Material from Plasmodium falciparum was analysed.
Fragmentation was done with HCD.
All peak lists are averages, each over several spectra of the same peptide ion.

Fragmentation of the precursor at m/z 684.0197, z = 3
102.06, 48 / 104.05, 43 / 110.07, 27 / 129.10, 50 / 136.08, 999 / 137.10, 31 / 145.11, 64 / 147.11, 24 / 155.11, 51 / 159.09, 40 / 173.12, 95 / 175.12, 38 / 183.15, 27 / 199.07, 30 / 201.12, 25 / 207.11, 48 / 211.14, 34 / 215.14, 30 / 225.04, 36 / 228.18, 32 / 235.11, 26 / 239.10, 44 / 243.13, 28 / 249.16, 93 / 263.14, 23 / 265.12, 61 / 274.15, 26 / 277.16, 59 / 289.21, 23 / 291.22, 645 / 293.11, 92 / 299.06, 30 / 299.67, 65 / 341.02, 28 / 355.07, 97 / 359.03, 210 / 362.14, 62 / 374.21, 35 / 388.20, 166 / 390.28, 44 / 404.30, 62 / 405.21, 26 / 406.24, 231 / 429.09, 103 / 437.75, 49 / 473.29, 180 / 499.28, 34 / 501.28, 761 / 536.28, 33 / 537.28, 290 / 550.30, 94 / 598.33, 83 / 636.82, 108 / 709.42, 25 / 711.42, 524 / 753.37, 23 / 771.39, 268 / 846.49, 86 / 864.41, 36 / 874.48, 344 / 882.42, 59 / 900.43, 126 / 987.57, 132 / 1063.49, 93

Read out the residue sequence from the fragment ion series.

The precursor ion at m/z 684.0197 carries charge 3+, so its neutral mass is 2049.037 Da.

y ladder, starting at 19.018 for water plus a proton, read from the C-terminus:
y1 291.22: +272.20 = K(+144.10)
y2 406.24: +115.02 = D
y3 537.28: +131.04 = M
y5 771.39: +234.11 = a gap that could be A + Y, or F + S, or H + P
y6 900.43: +129.04 = E
y7 1063.49: +163.06 = Y
Taking the last y ion from MH+ leaves 986.55 = an open gap

Here is the b series, read from the N-terminus and starting from a proton (1.007):
b1 274.15: +273.14 = E with the terminal +144.10
b2 388.20: +114.05 = N
b3 501.28: +113.08 = L/I
b4 598.33: +97.05 = P
b5 711.42: +113.09 = L/I
b6 874.48: +163.06 = Y
b7 987.57: +113.09 = L/I

Sequence with mass gaps: [iTRAQ4plex]-ENLPLYLYE(234.11 Da)MDK[iTRAQ4plex]. L is written for L/I.

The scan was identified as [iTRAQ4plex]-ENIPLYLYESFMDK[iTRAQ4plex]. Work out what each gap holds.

234.11 Da is SF, whose residues add up to 234.100.
The whole peptide comes to 2049.037 Da, against 2049.037 measured.

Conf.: 0.99
Ions assigned:
m/z 102.06: Imm-E
m/z 104.05: Imm-M
m/z 136.08: Imm-Y
m/z 145.11: cleaved tag
m/z 183.15: int(IP-CO)
m/z 207.11: int(SF-CO)
m/z 211.14: int(IP)
m/z 235.11: int(SF)
m/z 249.16: int(LY-CO)
m/z 265.12: int(YE-CO)
m/z 274.15: b1
m/z 277.16: int(LY)
m/z 291.22: y1
m/z 293.11: int(YE)
m/z 374.21: int(PLY)
m/z 388.20: b2
m/z 406.24: y2
m/z 473.29: a3
m/z 501.28: b3
m/z 537.28: y3
m/z 598.33: b4
m/z 711.42: b5
m/z 753.37: y5-H2O
m/z 771.39: y5
m/z 846.49: a6
m/z 874.48: b6
m/z 882.42: y6-H2O
m/z 900.43: y6
m/z 987.57: b7
m/z 1063.49: y7